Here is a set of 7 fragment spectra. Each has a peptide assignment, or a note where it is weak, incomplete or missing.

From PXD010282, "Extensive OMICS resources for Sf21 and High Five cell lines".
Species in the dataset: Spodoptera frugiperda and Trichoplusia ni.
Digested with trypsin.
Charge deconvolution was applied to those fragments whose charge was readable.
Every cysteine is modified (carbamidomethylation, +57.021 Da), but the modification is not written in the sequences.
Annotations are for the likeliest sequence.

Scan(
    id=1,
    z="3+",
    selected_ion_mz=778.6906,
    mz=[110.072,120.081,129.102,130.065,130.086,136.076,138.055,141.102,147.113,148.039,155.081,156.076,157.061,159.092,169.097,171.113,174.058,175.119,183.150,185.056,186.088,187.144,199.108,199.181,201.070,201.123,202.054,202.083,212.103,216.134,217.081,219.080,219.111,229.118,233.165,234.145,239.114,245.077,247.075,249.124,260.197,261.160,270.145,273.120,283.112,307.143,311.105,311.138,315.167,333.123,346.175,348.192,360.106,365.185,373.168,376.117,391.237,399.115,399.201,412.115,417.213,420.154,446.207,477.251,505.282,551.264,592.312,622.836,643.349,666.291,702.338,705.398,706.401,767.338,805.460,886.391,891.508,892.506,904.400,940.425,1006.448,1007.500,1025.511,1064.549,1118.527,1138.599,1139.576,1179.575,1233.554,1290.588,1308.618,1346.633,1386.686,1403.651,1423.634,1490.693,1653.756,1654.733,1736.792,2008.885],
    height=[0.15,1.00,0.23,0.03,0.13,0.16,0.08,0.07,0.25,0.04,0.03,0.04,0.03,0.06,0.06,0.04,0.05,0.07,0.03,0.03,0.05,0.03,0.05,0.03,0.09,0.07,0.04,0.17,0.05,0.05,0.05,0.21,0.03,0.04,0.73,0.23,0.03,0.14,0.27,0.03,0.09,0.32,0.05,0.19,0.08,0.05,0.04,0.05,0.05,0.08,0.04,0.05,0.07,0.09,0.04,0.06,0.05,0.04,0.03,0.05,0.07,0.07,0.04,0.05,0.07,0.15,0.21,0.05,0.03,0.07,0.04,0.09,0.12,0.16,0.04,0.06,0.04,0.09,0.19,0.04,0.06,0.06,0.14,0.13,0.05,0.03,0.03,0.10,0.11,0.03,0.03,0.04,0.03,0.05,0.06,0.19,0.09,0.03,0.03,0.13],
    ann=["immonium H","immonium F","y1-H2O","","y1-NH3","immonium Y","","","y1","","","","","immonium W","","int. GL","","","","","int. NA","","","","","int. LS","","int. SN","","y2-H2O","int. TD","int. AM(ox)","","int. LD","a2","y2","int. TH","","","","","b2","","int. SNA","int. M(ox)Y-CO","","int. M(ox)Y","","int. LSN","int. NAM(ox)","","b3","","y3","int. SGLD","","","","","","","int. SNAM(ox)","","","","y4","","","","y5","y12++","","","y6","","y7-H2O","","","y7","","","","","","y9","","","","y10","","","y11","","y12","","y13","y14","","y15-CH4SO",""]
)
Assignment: FLSNAM(ox)YSGLDITHTDWMSK as its M+1 isotope
Confidence in the match: high, 98%
Residues the ladder does not order: F1-L2, N4-M6, I12-T13

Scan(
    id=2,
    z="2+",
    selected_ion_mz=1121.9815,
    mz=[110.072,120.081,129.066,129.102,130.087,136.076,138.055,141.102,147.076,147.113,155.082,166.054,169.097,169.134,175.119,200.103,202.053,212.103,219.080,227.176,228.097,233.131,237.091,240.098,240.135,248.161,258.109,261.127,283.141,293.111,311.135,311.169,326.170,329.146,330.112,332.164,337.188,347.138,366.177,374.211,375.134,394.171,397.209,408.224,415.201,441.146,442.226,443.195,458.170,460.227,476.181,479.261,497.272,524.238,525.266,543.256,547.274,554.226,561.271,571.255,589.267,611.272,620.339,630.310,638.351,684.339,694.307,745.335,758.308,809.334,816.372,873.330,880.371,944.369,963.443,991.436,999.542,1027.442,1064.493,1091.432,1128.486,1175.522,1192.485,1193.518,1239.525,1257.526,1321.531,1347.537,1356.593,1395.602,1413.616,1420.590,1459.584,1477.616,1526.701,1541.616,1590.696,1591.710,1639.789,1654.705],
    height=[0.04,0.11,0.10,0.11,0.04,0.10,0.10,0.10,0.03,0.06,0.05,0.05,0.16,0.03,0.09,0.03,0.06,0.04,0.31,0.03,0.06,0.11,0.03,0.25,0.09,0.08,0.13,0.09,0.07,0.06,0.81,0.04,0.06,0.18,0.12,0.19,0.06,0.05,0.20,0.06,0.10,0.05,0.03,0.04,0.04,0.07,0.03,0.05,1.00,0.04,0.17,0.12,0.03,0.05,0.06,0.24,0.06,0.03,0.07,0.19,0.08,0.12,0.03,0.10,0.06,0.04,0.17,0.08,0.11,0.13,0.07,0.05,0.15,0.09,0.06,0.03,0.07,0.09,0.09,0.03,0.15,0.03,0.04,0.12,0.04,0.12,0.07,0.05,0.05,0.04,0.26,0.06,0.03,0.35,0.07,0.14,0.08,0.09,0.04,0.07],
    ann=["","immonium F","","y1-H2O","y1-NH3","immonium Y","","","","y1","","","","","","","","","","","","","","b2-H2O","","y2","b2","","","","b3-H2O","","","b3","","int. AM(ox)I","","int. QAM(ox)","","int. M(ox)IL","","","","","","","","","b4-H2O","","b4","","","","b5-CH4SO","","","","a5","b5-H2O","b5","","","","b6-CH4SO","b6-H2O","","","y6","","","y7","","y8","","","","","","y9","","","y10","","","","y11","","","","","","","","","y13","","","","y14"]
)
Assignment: EQAM(ox)ILGYETFADMSM(diox)ETK
Confidence in the match: low, 55%
Could also be: EQAM(ox)ILGYETFADM(diox)SMETK (very low, 35%)
These differ only in where the modification sits.

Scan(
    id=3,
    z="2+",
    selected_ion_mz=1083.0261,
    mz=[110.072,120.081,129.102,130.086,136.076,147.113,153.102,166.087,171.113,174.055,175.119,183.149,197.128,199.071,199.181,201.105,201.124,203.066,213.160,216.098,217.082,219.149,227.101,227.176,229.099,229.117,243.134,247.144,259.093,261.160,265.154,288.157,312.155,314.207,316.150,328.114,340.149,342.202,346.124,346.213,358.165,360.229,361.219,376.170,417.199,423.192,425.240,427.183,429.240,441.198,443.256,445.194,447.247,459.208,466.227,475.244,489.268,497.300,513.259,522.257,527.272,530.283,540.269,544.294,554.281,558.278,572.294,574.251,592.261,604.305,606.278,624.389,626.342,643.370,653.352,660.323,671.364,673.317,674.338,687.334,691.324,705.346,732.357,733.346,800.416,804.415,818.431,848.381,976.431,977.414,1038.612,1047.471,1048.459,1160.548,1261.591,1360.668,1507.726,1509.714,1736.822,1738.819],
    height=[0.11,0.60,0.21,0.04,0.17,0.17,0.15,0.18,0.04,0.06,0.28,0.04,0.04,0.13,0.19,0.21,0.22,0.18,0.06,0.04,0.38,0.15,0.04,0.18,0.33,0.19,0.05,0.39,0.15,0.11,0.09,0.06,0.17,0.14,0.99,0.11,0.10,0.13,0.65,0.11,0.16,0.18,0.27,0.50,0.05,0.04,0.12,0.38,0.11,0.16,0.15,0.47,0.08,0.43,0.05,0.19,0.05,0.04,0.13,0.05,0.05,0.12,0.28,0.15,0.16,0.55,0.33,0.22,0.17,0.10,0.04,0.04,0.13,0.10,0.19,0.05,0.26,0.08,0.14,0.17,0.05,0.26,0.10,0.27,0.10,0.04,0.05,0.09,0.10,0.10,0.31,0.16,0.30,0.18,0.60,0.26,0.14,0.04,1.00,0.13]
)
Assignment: no confident match

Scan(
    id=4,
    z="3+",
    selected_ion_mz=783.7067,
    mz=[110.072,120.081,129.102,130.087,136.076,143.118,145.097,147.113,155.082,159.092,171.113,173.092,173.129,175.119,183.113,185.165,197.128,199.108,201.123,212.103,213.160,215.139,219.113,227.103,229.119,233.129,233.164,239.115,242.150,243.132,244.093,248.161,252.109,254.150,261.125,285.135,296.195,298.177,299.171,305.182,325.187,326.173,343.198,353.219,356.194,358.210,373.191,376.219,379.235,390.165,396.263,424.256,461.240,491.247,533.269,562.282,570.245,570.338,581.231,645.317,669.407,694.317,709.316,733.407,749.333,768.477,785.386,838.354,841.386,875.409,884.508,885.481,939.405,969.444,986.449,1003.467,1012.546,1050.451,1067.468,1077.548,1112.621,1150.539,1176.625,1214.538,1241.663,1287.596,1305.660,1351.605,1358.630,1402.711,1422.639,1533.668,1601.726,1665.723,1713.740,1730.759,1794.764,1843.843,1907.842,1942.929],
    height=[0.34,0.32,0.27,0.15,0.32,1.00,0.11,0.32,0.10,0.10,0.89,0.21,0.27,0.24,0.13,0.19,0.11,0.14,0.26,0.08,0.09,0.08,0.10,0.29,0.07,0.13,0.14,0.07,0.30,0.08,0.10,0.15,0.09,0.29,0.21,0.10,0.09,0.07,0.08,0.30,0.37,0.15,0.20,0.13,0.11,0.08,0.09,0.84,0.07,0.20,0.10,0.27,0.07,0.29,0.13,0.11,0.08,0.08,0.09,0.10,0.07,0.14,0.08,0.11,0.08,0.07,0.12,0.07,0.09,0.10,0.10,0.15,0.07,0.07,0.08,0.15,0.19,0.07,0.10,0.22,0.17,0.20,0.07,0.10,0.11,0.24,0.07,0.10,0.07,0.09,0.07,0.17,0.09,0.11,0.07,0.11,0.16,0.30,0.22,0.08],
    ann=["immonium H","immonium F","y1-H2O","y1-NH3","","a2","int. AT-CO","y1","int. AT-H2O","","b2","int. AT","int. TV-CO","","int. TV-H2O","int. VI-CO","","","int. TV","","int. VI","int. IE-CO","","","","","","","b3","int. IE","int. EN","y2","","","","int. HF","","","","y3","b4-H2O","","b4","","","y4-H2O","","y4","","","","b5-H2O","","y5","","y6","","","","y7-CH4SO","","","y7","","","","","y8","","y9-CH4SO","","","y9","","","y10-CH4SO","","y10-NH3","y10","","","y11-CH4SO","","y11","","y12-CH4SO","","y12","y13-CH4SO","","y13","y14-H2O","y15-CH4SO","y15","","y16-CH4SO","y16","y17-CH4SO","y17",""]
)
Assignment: GLATVIENEAHFQTEM(ox)AN(deam)AGTK
Confidence in the match: high, 99%
Residues the ladder does not order: G1-L2, N8-E9

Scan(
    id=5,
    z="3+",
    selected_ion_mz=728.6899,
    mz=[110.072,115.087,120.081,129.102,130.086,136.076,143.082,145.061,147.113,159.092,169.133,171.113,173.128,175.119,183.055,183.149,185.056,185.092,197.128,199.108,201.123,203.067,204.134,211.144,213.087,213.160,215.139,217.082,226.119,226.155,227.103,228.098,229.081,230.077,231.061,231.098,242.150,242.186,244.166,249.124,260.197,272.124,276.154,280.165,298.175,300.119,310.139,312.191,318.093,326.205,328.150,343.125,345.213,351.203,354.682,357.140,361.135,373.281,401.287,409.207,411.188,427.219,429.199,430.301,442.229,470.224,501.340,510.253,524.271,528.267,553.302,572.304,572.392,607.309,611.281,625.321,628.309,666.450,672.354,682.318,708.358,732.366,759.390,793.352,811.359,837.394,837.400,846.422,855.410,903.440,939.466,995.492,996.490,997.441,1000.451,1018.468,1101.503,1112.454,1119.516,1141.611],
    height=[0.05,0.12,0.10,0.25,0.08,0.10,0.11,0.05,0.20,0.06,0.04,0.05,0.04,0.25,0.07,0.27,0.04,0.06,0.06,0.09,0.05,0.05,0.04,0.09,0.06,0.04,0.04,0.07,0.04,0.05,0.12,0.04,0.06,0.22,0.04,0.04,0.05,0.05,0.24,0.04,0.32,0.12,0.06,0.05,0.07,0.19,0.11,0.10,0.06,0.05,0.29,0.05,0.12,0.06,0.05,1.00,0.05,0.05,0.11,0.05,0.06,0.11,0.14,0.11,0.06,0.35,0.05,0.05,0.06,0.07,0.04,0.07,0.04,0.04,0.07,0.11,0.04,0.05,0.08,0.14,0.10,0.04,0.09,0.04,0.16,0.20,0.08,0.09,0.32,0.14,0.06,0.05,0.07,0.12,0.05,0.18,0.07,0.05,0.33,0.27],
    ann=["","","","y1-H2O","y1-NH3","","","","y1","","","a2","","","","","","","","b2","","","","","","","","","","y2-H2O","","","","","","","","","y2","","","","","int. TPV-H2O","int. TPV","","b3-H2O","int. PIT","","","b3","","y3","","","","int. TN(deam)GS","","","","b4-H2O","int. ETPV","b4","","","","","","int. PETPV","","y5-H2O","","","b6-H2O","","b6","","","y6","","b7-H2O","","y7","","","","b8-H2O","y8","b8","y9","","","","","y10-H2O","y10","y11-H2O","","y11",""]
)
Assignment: TPETPVTEPITN(deam)GSSTPETPK
Confidence in the match: fairly high, 90%
Residues the ladder does not order: T1-P2, P5-V6, T7-E8, P9-I10, T16-E18

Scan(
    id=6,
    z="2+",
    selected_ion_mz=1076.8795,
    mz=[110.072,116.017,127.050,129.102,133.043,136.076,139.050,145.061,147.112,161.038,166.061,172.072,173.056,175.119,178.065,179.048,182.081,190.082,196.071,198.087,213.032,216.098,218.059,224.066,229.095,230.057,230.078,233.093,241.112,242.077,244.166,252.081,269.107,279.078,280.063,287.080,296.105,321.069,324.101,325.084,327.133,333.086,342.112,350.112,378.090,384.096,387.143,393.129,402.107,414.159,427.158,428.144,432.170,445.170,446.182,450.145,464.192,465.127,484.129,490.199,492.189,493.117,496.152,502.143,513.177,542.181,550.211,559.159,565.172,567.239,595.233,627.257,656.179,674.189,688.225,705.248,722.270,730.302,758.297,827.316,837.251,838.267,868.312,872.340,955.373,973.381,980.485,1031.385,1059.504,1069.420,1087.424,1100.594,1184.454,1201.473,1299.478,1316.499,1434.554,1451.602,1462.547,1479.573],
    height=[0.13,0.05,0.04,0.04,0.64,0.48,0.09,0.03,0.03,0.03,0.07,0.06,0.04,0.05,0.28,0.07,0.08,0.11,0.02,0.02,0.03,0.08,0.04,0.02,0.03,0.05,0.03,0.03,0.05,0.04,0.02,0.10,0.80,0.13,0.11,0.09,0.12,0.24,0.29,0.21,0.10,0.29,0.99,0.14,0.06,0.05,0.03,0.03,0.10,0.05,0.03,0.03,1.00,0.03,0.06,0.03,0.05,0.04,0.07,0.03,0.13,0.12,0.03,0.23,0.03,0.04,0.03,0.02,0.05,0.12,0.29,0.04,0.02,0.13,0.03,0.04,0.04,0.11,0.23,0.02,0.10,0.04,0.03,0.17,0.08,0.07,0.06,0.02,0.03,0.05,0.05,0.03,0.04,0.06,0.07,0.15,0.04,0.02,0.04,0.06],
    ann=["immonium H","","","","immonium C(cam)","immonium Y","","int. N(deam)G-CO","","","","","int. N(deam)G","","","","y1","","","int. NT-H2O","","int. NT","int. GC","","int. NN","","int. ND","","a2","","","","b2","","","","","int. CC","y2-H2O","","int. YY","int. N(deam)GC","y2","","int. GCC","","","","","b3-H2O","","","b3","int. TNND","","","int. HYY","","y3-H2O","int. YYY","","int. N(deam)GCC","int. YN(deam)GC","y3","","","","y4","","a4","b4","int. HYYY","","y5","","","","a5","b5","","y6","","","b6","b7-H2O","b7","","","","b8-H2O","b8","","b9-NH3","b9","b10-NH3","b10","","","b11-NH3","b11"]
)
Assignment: MHYYYNTNNDYN(deam)GCCY
Confidence in the match: fairly high, 90%
Residues the ladder does not order: M1-H2

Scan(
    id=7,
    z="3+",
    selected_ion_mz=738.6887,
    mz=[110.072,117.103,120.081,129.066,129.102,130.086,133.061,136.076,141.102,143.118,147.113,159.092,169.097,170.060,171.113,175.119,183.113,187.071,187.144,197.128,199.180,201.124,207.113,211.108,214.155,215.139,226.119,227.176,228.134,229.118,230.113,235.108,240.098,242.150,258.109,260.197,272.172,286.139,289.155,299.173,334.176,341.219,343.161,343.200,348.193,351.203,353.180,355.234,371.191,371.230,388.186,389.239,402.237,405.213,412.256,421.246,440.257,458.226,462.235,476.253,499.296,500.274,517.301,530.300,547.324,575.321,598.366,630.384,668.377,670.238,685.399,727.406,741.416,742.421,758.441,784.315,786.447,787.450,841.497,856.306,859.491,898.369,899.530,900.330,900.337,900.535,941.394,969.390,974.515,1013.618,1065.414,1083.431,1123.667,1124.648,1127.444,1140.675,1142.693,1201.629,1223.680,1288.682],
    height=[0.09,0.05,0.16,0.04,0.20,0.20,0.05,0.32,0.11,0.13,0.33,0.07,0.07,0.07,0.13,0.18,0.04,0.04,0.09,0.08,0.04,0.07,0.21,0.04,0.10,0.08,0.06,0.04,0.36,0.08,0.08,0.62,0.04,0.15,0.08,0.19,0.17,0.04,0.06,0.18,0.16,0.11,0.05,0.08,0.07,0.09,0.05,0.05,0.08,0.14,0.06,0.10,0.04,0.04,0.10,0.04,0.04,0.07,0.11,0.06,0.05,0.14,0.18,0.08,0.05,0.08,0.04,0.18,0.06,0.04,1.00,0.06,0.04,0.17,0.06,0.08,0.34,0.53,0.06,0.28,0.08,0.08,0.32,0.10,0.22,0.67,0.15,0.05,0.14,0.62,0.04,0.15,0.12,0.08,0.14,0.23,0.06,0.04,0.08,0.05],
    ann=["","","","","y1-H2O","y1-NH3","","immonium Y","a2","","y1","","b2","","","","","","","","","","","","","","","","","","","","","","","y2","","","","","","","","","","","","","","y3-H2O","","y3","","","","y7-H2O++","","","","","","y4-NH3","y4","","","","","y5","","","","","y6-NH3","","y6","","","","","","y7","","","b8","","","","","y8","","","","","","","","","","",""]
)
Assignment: APQETYADIGGLDTQIQEIK and an aluminium ion in place of three protons (+23.958 Da), position not fixed by the fragments
Confidence in the match: fairly high, 90%